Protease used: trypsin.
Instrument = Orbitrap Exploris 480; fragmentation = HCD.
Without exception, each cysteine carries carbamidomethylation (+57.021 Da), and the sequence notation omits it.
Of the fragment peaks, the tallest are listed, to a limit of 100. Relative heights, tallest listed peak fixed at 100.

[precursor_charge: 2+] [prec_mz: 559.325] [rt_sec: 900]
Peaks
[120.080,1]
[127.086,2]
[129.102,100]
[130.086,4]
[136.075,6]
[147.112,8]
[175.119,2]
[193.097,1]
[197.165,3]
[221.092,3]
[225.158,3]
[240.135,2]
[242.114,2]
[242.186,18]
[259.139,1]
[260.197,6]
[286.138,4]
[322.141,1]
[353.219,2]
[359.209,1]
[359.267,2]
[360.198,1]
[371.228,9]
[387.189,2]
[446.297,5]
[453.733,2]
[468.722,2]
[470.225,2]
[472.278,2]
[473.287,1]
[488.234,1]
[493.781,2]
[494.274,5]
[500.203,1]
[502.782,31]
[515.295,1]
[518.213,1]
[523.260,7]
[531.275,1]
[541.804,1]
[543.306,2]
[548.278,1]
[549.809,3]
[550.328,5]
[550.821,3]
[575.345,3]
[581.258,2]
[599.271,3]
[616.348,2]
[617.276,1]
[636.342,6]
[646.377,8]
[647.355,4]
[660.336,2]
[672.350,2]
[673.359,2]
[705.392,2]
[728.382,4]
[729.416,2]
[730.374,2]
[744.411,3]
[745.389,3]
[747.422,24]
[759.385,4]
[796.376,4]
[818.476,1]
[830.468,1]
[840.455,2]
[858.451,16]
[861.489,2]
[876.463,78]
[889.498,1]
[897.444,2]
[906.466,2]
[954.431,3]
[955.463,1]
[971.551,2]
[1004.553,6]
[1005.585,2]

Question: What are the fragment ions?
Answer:
129.10 → y1-H2O
130.09 → y1-NH3
147.11 → y1
225.16 → b2-NH3
242.19 → b2
260.20 → y2
353.22 → b3-H2O
359.27 → y3
371.23 → b3
387.19 → internal AESV
446.30 → y4
472.28 → b4
493.78 → y9-H2O^2+
494.27 → y9-NH3^2+
502.78 → y9^2+
543.31 → b5
550.33 → prec-H2O^2+
550.82 → prec-NH3^2+
575.35 → y5
646.38 → y6
672.35 → b6
729.42 → y7-H2O
747.42 → y7
759.39 → b7
840.46 → b8-H2O
858.45 → b8
876.46 → y8
971.55 → b9
1004.55 → y9

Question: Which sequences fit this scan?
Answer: LKETAESVLK
Confidence: 0.99

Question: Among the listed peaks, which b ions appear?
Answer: b2, b3, b4, b5, b6, b7, b8 and b9.